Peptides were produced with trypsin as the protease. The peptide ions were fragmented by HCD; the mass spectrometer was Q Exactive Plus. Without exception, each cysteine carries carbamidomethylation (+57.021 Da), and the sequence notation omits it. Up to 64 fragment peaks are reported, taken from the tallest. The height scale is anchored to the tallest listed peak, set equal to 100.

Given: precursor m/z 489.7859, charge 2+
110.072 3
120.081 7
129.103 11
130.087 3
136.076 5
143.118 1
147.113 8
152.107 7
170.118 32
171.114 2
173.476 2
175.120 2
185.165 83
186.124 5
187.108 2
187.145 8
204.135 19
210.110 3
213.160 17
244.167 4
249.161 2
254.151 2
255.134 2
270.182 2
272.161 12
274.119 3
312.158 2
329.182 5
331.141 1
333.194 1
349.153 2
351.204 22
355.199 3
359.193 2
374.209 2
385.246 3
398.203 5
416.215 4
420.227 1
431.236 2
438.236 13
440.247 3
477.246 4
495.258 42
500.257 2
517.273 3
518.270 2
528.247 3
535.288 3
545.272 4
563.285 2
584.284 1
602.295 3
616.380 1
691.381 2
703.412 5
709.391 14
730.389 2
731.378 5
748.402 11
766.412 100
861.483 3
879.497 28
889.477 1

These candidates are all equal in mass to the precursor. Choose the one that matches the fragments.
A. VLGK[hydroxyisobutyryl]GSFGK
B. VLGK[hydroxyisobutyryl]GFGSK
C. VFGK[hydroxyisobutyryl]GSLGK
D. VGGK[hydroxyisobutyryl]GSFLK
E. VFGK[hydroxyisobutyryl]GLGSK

VLGK[hydroxyisobutyryl]GSFGK, candidate A. Matched fragment ions of the b and y series: 12 for A, 10 for B, 4 for C, 3 for D and 3 for E.

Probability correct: 90%
Annotated peaks: 120.081 imm(F) | 129.103 y1-H2O | 130.087 y1-NH3 | 143.118 internal LG-CO | 147.113 y1 | 171.114 internal LG | 185.165 a2 | 186.124 y2-H2O | 187.108 y2-NH3 | 204.135 y2 | 213.160 b2 | 244.167 internal GK[hydroxyisobutyryl]-CO | 270.182 b3 | 272.161 internal GK[hydroxyisobutyryl] | 329.182 internal GK[hydroxyisobutyryl]G | 333.194 y3-H2O | 349.153 internal GSFG | 351.204 y3 | 355.199 y6++ | 359.193 internal K[hydroxyisobutyryl]GS | 385.246 internal LGK[hydroxyisobutyryl] | 416.215 internal GK[hydroxyisobutyryl]GS | 420.227 y4-H2O | 438.236 y4 | 440.247 y8++ | 477.246 y5-H2O | 495.258 y5 | 691.381 y6-H2O | 709.391 y6 | 748.402 y7-H2O | 766.412 y7 | 861.483 y8-H2O | 879.497 y8